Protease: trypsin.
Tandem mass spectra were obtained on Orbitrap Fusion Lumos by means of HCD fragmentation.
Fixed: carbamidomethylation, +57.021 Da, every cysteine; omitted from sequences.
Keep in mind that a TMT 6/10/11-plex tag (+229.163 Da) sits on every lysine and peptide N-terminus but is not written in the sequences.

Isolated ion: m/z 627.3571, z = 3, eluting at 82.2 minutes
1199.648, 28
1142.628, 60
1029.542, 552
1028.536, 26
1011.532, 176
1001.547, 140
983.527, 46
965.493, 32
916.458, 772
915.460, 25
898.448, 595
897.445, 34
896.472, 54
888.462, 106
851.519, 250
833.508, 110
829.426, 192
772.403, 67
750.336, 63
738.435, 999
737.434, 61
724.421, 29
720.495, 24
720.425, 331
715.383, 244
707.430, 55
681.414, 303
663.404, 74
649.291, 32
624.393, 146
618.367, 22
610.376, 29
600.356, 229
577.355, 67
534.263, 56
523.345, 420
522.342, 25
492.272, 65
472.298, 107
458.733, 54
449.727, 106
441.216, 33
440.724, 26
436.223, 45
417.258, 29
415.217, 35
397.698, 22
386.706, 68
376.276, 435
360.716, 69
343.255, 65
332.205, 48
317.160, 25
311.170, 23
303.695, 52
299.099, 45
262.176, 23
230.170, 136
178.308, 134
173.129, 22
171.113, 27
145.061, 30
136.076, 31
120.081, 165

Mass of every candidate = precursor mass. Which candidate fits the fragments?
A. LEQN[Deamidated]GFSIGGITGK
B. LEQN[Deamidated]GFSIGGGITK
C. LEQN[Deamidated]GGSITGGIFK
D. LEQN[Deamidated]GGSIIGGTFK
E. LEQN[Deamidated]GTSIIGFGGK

Option: D; peptide: LEQN[Deamidated]GGSIIGGTFK. The matched b and y ions number 6 for A, 6 for B, 12 for C, 17 for D and 6 for E.

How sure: 99%
Fragment matches:
mz,ion
120.081,immonium F
145.061,int(GS)
171.113,int(IG)
230.170,tag ion
262.176,y2²⁺
303.695,y3-H2O²⁺
332.205,y4-H2O²⁺
343.255,b1
360.716,y5-H2O²⁺
376.276,y1
417.258,y6-H2O²⁺
472.298,b2
523.345,y2
600.356,b3
624.393,y3
663.404,y4-H2O
681.414,y4
715.383,b4
720.425,y5-H2O
738.435,y5
772.403,b5
829.426,b6
833.508,y6-H2O
851.519,y6
888.462,a7
898.448,b7-H2O
916.458,b7
1001.547,a8
1011.532,b8-H2O
1029.542,b8
1142.628,b9
1199.648,b10